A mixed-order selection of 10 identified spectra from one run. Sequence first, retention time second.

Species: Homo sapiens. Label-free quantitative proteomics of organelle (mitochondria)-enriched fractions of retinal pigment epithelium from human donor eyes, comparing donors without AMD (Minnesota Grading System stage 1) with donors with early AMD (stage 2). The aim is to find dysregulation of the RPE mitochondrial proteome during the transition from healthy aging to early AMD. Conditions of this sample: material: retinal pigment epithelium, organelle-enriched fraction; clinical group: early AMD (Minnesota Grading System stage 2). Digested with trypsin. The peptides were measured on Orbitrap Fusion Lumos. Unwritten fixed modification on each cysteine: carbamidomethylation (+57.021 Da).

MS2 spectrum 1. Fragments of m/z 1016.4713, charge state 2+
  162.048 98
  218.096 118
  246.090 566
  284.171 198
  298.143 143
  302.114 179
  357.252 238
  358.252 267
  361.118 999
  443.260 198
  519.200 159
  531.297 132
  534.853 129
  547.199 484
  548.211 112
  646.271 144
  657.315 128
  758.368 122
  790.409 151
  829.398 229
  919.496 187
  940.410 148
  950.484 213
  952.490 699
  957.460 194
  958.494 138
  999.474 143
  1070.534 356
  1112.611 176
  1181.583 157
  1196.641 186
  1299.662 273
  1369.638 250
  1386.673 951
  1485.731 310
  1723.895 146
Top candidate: NMDWVSTQLQATCNVHK (prob. 99%)
Peak identities:
  162.048 98 (unassigned)
  218.096 118 (a2)
  246.090 566 (b2)
  284.171 198 (y2)
  298.143 143 (unassigned)
  302.114 179 (internal DW)
  357.252 238 (unassigned)
  358.252 267 (unassigned)
  361.118 999 (b3)
  443.260 198 (unassigned)
  519.200 159 (a4)
  531.297 132 (unassigned)
  534.853 129 (unassigned)
  547.199 484 (b4)
  548.211 112 (unassigned)
  646.271 144 (b5)
  657.315 128 (y5)
  758.368 122 (y6)
  790.409 151 (unassigned)
  829.398 229 (y7)
  919.496 187 (unassigned)
  940.410 148 (unassigned)
  950.484 213 (unassigned)
  952.490 699 (unassigned)
  957.460 194 (y8)
  958.494 138 (unassigned)
  999.474 143 (unassigned)
  1070.534 356 (y9)
  1112.611 176 (unassigned)
  1181.583 157 (y10-NH3)
  1196.641 186 (unassigned)
  1299.662 273 (y11)
  1369.638 250 (y12-NH3)
  1386.673 951 (y12)
  1485.731 310 (y13)
  1723.895 146 (unassigned)
RT (min): 68.1

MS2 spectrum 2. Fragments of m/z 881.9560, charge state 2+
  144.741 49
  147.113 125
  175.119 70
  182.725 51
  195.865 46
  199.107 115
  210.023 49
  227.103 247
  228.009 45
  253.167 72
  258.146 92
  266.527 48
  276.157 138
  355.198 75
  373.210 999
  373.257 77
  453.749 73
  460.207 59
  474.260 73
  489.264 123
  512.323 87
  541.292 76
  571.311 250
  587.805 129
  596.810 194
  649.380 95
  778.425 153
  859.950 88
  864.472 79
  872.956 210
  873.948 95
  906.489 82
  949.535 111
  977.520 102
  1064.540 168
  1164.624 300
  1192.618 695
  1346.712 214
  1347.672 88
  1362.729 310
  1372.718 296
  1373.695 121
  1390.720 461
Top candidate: LRLEHEQASQPTPEK (prob. 99%)
Peak identities:
  144.741 49 (unassigned)
  147.113 125 (y1)
  175.119 70 (unassigned)
  182.725 51 (unassigned)
  195.865 46 (unassigned)
  199.107 115 (internal PT)
  210.023 49 (unassigned)
  227.103 247 (internal PE)
  228.009 45 (unassigned)
  253.167 72 (b2-NH3)
  258.146 92 (y2-H2O)
  266.527 48 (unassigned)
  276.157 138 (y2)
  355.198 75 (y3-H2O)
  373.210 999 (y3)
  373.257 77 (unassigned)
  453.749 73 (b7²⁺)
  460.207 59 (unassigned)
  474.260 73 (y4)
  489.264 123 (b8²⁺)
  512.323 87 (b4)
  541.292 76 (unassigned)
  571.311 250 (y5)
  587.805 129 (b10-H2O²⁺)
  596.810 194 (b10²⁺)
  649.380 95 (b5)
  778.425 153 (b6)
  859.950 88 (unassigned)
  864.472 79 (unassigned)
  872.956 210 (prec-H2O²⁺)
  873.948 95 (unassigned)
  906.489 82 (b7)
  949.535 111 (unassigned)
  977.520 102 (b8)
  1064.540 168 (b9)
  1164.624 300 (a10)
  1192.618 695 (b10)
  1346.712 214 (unassigned)
  1347.672 88 (unassigned)
  1362.729 310 (a12)
  1372.718 296 (b12-H2O)
  1373.695 121 (b12-NH3)
  1390.720 461 (b12)
RT (min): 24.2

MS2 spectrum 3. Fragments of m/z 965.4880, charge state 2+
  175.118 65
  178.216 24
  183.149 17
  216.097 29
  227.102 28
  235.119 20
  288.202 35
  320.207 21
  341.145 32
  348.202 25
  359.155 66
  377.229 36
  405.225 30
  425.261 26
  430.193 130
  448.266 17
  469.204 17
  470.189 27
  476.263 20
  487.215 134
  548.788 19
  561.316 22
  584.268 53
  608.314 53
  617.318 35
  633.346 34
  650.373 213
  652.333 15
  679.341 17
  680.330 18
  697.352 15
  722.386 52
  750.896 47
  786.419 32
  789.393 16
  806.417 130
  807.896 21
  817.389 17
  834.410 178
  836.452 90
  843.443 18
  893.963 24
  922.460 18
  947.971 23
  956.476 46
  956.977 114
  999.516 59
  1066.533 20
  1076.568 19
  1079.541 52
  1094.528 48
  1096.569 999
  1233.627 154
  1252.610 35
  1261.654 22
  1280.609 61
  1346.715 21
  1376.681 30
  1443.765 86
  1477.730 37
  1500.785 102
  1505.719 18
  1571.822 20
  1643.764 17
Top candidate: [+42.0106]-TTNAGPLHPYWPQHLR (prob. 99%)
Peak identities:
  175.118 65 (y1)
  178.216 24 (unassigned)
  183.149 17 (unassigned)
  216.097 29 (internal TN)
  227.102 28 (b2-H2O)
  235.119 20 (internal HP)
  288.202 35 (y2)
  320.207 21 (unassigned)
  341.145 32 (b3-H2O)
  348.202 25 (internal PLH)
  359.155 66 (b3)
  377.229 36 (unassigned)
  405.225 30 (internal GPLH)
  425.261 26 (y3)
  430.193 130 (b4)
  448.266 17 (unassigned)
  469.204 17 (b5-H2O)
  470.189 27 (b5-NH3)
  476.263 20 (internal PQHL)
  487.215 134 (b5)
  548.788 19 (y8²⁺)
  561.316 22 (unassigned)
  584.268 53 (b6)
  608.314 53 (unassigned)
  617.318 35 (y9²⁺)
  633.346 34 (y5-NH3)
  650.373 213 (y5)
  652.333 15 (unassigned)
  679.341 17 (b7-H2O)
  680.330 18 (b7-NH3)
  697.352 15 (b7)
  722.386 52 (y11²⁺)
  750.896 47 (y12²⁺)
  786.419 32 (y13²⁺)
  789.393 16 (unassigned)
  806.417 130 (a8)
  807.896 21 (unassigned)
  817.389 17 (b8-NH3)
  834.410 178 (b8)
  836.452 90 (y6)
  843.443 18 (y14²⁺)
  893.963 24 (y15²⁺)
  922.460 18 (unassigned)
  947.971 23 (unassigned)
  956.476 46 (prec-H2O²⁺)
  956.977 114 (prec-NH3²⁺)
  999.516 59 (y7)
  1066.533 20 (a10)
  1076.568 19 (unassigned)
  1079.541 52 (y8-NH3)
  1094.528 48 (b10)
  1096.569 999 (y8)
  1233.627 154 (y9)
  1252.610 35 (a11)
  1261.654 22 (unassigned)
  1280.609 61 (b11)
  1346.715 21 (y10)
  1376.681 30 (unassigned)
  1443.765 86 (y11)
  1477.730 37 (a13)
  1500.785 102 (y12)
  1505.719 18 (b13)
  1571.822 20 (y13)
  1643.764 17 (unassigned)
RT (min): 74.5

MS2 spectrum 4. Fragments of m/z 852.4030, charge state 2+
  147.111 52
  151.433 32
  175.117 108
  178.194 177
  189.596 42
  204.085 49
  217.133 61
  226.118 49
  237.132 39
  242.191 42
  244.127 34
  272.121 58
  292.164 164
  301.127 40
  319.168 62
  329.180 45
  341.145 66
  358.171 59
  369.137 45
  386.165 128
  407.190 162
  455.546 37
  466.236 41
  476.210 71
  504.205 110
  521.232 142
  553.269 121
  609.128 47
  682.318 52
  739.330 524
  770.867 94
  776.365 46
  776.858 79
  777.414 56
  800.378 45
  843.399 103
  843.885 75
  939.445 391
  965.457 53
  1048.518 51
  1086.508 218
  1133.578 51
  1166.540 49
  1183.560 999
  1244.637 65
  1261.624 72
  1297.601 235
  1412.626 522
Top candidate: YKDNPFSLGESFGSR (prob. 99%)
Peak identities:
  147.111 52 (unassigned)
  151.433 32 (unassigned)
  175.117 108 (y1)
  178.194 177 (unassigned)
  189.596 42 (unassigned)
  204.085 49 (unassigned)
  217.133 61 (unassigned)
  226.118 49 (unassigned)
  237.132 39 (unassigned)
  242.191 42 (unassigned)
  244.127 34 (internal KD)
  272.121 58 (unassigned)
  292.164 164 (b2)
  301.127 40 (unassigned)
  319.168 62 (y3)
  329.180 45 (unassigned)
  341.145 66 (unassigned)
  358.171 59 (internal KDN)
  369.137 45 (unassigned)
  386.165 128 (unassigned)
  407.190 162 (b3)
  455.546 37 (unassigned)
  466.236 41 (y4)
  476.210 71 (unassigned)
  504.205 110 (b4-NH3)
  521.232 142 (b4)
  553.269 121 (y5)
  609.128 47 (unassigned)
  682.318 52 (y6)
  739.330 524 (y7)
  770.867 94 (y14²⁺)
  776.365 46 (unassigned)
  776.858 79 (unassigned)
  777.414 56 (unassigned)
  800.378 45 (unassigned)
  843.399 103 (prec-H2O²⁺)
  843.885 75 (prec-NH3²⁺)
  939.445 391 (y9)
  965.457 53 (b8)
  1048.518 51 (unassigned)
  1086.508 218 (y10)
  1133.578 51 (unassigned)
  1166.540 49 (y11-NH3)
  1183.560 999 (y11)
  1244.637 65 (unassigned)
  1261.624 72 (unassigned)
  1297.601 235 (y12)
  1412.626 522 (y13)
RT (min): 72.2

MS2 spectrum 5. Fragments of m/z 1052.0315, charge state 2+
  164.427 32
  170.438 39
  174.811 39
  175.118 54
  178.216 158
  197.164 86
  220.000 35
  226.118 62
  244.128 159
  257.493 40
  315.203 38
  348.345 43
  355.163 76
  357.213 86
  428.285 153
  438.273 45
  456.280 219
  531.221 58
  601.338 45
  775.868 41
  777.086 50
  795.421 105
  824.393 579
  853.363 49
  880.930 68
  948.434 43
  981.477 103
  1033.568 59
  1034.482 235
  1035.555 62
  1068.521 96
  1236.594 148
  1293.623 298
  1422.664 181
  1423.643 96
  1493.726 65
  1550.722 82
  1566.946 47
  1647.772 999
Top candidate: KDVLPGAEGPASGEGHAGNLAR (prob. 99%)
Peak identities:
  164.427 32 (unassigned)
  170.438 39 (unassigned)
  174.811 39 (unassigned)
  175.118 54 (y1)
  178.216 158 (unassigned)
  197.164 86 (unassigned)
  220.000 35 (unassigned)
  226.118 62 (b2-H2O)
  244.128 159 (b2)
  257.493 40 (unassigned)
  315.203 38 (a3)
  348.345 43 (unassigned)
  355.163 76 (unassigned)
  357.213 86 (unassigned)
  428.285 153 (a4)
  438.273 45 (b4-H2O)
  456.280 219 (b4)
  531.221 58 (unassigned)
  601.338 45 (y6)
  775.868 41 (y17²⁺)
  777.086 50 (unassigned)
  795.421 105 (y8)
  824.393 579 (y18²⁺)
  853.363 49 (unassigned)
  880.930 68 (y19²⁺)
  948.434 43 (unassigned)
  981.477 103 (y10)
  1033.568 59 (unassigned)
  1034.482 235 (unassigned)
  1035.555 62 (b11)
  1068.521 96 (y11)
  1236.594 148 (y13)
  1293.623 298 (y14)
  1422.664 181 (y15)
  1423.643 96 (unassigned)
  1493.726 65 (y16)
  1550.722 82 (y17)
  1566.946 47 (unassigned)
  1647.772 999 (y18)
RT (min): 31.8

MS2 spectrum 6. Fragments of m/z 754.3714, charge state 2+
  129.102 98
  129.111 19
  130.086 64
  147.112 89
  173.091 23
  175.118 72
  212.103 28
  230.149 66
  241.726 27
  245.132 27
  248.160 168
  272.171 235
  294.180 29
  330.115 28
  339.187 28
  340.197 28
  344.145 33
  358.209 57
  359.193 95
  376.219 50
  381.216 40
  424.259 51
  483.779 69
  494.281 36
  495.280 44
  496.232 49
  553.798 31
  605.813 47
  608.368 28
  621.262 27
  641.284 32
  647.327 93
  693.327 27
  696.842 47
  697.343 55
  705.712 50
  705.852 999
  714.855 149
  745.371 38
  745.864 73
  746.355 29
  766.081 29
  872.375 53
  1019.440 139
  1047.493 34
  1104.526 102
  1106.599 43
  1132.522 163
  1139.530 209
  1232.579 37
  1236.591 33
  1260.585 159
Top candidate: VDEERENFLQTK (prob. 99%)
Peak identities:
  129.102 98 (y1-H2O)
  129.111 19 (unassigned)
  130.086 64 (y1-NH3)
  147.112 89 (y1)
  173.091 23 (unassigned)
  175.118 72 (unassigned)
  212.103 28 (unassigned)
  230.149 66 (y2-H2O)
  241.726 27 (unassigned)
  245.132 27 (unassigned)
  248.160 168 (y2)
  272.171 235 (unassigned)
  294.180 29 (unassigned)
  330.115 28 (unassigned)
  339.187 28 (unassigned)
  340.197 28 (unassigned)
  344.145 33 (b3)
  358.209 57 (y3-H2O)
  359.193 95 (y3-NH3)
  376.219 50 (y3)
  381.216 40 (unassigned)
  424.259 51 (unassigned)
  483.779 69 (unassigned)
  494.281 36 (unassigned)
  495.280 44 (unassigned)
  496.232 49 (unassigned)
  553.798 31 (unassigned)
  605.813 47 (unassigned)
  608.368 28 (unassigned)
  621.262 27 (unassigned)
  641.284 32 (unassigned)
  647.327 93 (y10²⁺)
  693.327 27 (unassigned)
  696.842 47 (unassigned)
  697.343 55 (unassigned)
  705.712 50 (unassigned)
  705.852 999 (unassigned)
  714.855 149 (unassigned)
  745.371 38 (prec-H2O²⁺)
  745.864 73 (prec-NH3²⁺)
  746.355 29 (unassigned)
  766.081 29 (unassigned)
  872.375 53 (b7)
  1019.440 139 (b8)
  1047.493 34 (unassigned)
  1104.526 102 (a9)
  1106.599 43 (unassigned)
  1132.522 163 (b9)
  1139.530 209 (unassigned)
  1232.579 37 (unassigned)
  1236.591 33 (unassigned)
  1260.585 159 (b10)
RT (min): 33.5

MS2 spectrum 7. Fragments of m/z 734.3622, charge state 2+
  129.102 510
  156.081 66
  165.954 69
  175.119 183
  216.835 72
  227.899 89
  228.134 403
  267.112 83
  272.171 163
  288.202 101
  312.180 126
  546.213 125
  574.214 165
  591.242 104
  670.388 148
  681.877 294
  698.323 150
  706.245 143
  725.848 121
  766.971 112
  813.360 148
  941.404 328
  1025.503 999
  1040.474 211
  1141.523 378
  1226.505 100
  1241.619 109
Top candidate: LNVTVQDQEEHR (prob. 99%)
Peak identities:
  129.102 510 (unassigned)
  156.081 66 (unassigned)
  165.954 69 (unassigned)
  175.119 183 (y1)
  216.835 72 (unassigned)
  227.899 89 (unassigned)
  228.134 403 (b2)
  267.112 83 (unassigned)
  272.171 163 (unassigned)
  288.202 101 (unassigned)
  312.180 126 (y2)
  546.213 125 (unassigned)
  574.214 165 (unassigned)
  591.242 104 (unassigned)
  670.388 148 (unassigned)
  681.877 294 (unassigned)
  698.323 150 (y5)
  706.245 143 (unassigned)
  725.848 121 (prec-NH3²⁺)
  766.971 112 (unassigned)
  813.360 148 (y6)
  941.404 328 (y7)
  1025.503 999 (unassigned)
  1040.474 211 (y8)
  1141.523 378 (y9)
  1226.505 100 (unassigned)
  1241.619 109 (unassigned)
RT (min): 26.4

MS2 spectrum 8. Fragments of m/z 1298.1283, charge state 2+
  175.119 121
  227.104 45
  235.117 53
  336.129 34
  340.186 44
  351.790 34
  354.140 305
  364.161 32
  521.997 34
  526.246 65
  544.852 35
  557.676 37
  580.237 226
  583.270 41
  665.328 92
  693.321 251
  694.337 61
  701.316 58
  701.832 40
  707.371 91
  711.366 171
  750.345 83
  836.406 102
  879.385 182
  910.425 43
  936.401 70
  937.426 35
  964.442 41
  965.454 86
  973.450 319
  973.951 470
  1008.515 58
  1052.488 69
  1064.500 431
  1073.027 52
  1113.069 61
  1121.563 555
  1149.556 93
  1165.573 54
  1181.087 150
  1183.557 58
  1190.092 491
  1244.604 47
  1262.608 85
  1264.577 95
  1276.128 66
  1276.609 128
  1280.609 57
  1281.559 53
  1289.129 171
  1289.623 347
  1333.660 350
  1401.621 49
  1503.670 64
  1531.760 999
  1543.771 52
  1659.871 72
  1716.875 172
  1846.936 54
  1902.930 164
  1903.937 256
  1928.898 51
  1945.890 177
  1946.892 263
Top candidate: TDHPEIGEGKPTPALSEEASSSSIR (prob. 99%)
Peak identities:
  175.119 121 (y1)
  227.104 45 (internal PE)
  235.117 53 (internal HP)
  336.129 34 (b3-H2O)
  340.186 44 (internal PEI)
  351.790 34 (unassigned)
  354.140 305 (b3)
  364.161 32 (internal HPE)
  521.997 34 (unassigned)
  526.246 65 (unassigned)
  544.852 35 (unassigned)
  557.676 37 (unassigned)
  580.237 226 (b5)
  583.270 41 (internal PEIGEG)
  665.328 92 (a6)
  693.321 251 (b6)
  694.337 61 (unassigned)
  701.316 58 (unassigned)
  701.832 40 (unassigned)
  707.371 91 (y7)
  711.366 171 (unassigned)
  750.345 83 (b7)
  836.406 102 (y8)
  879.385 182 (b8)
  910.425 43 (unassigned)
  936.401 70 (b9)
  937.426 35 (unassigned)
  964.442 41 (unassigned)
  965.454 86 (y9)
  973.450 319 (unassigned)
  973.951 470 (unassigned)
  1008.515 58 (y20²⁺)
  1052.488 69 (y10)
  1064.500 431 (b10)
  1073.027 52 (y21²⁺)
  1113.069 61 (unassigned)
  1121.563 555 (y22²⁺)
  1149.556 93 (unassigned)
  1165.573 54 (y11)
  1181.087 150 (y23-H2O²⁺)
  1183.557 58 (unassigned)
  1190.092 491 (y23²⁺)
  1244.604 47 (b12-H2O)
  1262.608 85 (b12)
  1264.577 95 (unassigned)
  1276.128 66 (unassigned)
  1276.609 128 (unassigned)
  1280.609 57 (unassigned)
  1281.559 53 (unassigned)
  1289.129 171 (prec-H2O²⁺)
  1289.623 347 (prec-NH3²⁺)
  1333.660 350 (y13)
  1401.621 49 (unassigned)
  1503.670 64 (unassigned)
  1531.760 999 (y15)
  1543.771 52 (b15)
  1659.871 72 (y16)
  1716.875 172 (y17)
  1846.936 54 (unassigned)
  1902.930 164 (y19)
  1903.937 256 (y19 M+1)
  1928.898 51 (unassigned)
  1945.890 177 (unassigned)
  1946.892 263 (unassigned)
RT (min): 41.5

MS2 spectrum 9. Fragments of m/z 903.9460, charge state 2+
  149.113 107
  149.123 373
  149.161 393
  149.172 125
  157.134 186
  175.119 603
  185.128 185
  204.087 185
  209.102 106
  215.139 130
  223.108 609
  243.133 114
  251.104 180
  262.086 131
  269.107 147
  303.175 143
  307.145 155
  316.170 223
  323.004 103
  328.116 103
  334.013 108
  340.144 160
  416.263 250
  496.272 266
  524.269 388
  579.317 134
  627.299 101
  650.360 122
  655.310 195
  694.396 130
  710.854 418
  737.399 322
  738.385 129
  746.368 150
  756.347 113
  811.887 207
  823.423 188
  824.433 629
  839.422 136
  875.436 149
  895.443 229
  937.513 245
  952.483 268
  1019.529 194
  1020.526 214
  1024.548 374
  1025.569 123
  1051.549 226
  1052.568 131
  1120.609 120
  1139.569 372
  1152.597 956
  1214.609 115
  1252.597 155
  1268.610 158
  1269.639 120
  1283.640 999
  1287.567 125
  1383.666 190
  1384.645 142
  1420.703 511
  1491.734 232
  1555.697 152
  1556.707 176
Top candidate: AIMAHMTVEEIYKDR (prob. 99%)
Peak identities:
  149.113 107 (unassigned)
  149.123 373 (unassigned)
  149.161 393 (unassigned)
  149.172 125 (unassigned)
  157.134 186 (a2)
  175.119 603 (y1)
  185.128 185 (b2)
  204.087 185 (unassigned)
  209.102 106 (unassigned)
  215.139 130 (internal EI-CO)
  223.108 609 (unassigned)
  243.133 114 (internal EI)
  251.104 180 (unassigned)
  262.086 131 (unassigned)
  269.107 147 (internal HM)
  303.175 143 (unassigned)
  307.145 155 (unassigned)
  316.170 223 (b3)
  323.004 103 (unassigned)
  328.116 103 (unassigned)
  334.013 108 (unassigned)
  340.144 160 (internal MAH)
  416.263 250 (unassigned)
  496.272 266 (a5)
  524.269 388 (b5)
  579.317 134 (unassigned)
  627.299 101 (unassigned)
  650.360 122 (unassigned)
  655.310 195 (b6)
  694.396 130 (y5)
  710.854 418 (y11²⁺)
  737.399 322 (unassigned)
  738.385 129 (unassigned)
  746.368 150 (y12²⁺)
  756.347 113 (b7)
  811.887 207 (y13²⁺)
  823.423 188 (y6)
  824.433 629 (unassigned)
  839.422 136 (unassigned)
  875.436 149 (unassigned)
  895.443 229 (prec-NH3²⁺)
  937.513 245 (unassigned)
  952.483 268 (y7)
  1019.529 194 (unassigned)
  1020.526 214 (unassigned)
  1024.548 374 (unassigned)
  1025.569 123 (unassigned)
  1051.549 226 (y8)
  1052.568 131 (unassigned)
  1120.609 120 (unassigned)
  1139.569 372 (unassigned)
  1152.597 956 (y9)
  1214.609 115 (unassigned)
  1252.597 155 (unassigned)
  1268.610 158 (unassigned)
  1269.639 120 (unassigned)
  1283.640 999 (y10)
  1287.567 125 (unassigned)
  1383.666 190 (unassigned)
  1384.645 142 (unassigned)
  1420.703 511 (y11)
  1491.734 232 (y12)
  1555.697 152 (unassigned)
  1556.707 176 (unassigned)
RT (min): 58.0

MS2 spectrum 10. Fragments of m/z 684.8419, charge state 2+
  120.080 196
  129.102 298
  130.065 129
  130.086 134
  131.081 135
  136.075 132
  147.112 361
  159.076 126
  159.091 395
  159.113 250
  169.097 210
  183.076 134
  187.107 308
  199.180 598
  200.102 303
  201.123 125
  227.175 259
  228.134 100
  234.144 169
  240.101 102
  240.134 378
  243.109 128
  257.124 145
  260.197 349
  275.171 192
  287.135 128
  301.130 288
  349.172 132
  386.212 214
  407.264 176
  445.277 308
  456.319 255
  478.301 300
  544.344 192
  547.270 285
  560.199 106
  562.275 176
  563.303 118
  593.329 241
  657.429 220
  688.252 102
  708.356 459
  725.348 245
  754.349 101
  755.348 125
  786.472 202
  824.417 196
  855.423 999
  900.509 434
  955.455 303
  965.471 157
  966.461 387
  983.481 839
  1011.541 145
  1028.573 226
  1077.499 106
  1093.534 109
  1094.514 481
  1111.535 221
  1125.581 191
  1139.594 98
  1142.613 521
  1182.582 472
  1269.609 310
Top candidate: VSAQQFDDAFLK (prob. 99%)
Peak identities:
  120.080 196 (imm. F)
  129.102 298 (y1-H2O)
  130.065 129 (unassigned)
  130.086 134 (y1-NH3)
  131.081 135 (internal SA-CO)
  136.075 132 (unassigned)
  147.112 361 (y1)
  159.076 126 (internal SA)
  159.091 395 (unassigned)
  159.113 250 (a2)
  169.097 210 (b2-H2O)
  183.076 134 (unassigned)
  187.107 308 (b2)
  199.180 598 (unassigned)
  200.102 303 (internal AQ)
  201.123 125 (unassigned)
  227.175 259 (unassigned)
  228.134 100 (unassigned)
  234.144 169 (unassigned)
  240.101 102 (unassigned)
  240.134 378 (b3-H2O)
  243.109 128 (unassigned)
  257.124 145 (internal QQ)
  260.197 349 (y2)
  275.171 192 (unassigned)
  287.135 128 (internal SAQ)
  301.130 288 (unassigned)
  349.172 132 (unassigned)
  386.212 214 (unassigned)
  407.264 176 (y3)
  445.277 308 (unassigned)
  456.319 255 (unassigned)
  478.301 300 (y4)
  544.344 192 (unassigned)
  547.270 285 (y9-H2O²⁺)
  560.199 106 (unassigned)
  562.275 176 (unassigned)
  563.303 118 (unassigned)
  593.329 241 (y5)
  657.429 220 (unassigned)
  688.252 102 (unassigned)
  708.356 459 (y6)
  725.348 245 (unassigned)
  754.349 101 (unassigned)
  755.348 125 (unassigned)
  786.472 202 (unassigned)
  824.417 196 (unassigned)
  855.423 999 (y7)
  900.509 434 (unassigned)
  955.455 303 (unassigned)
  965.471 157 (y8-H2O)
  966.461 387 (y8-NH3)
  983.481 839 (y8)
  1011.541 145 (unassigned)
  1028.573 226 (unassigned)
  1077.499 106 (unassigned)
  1093.534 109 (y9-H2O)
  1094.514 481 (y9-NH3)
  1111.535 221 (y9)
  1125.581 191 (unassigned)
  1139.594 98 (unassigned)
  1142.613 521 (unassigned)
  1182.582 472 (y10)
  1269.609 310 (y11)
RT (min): 81.8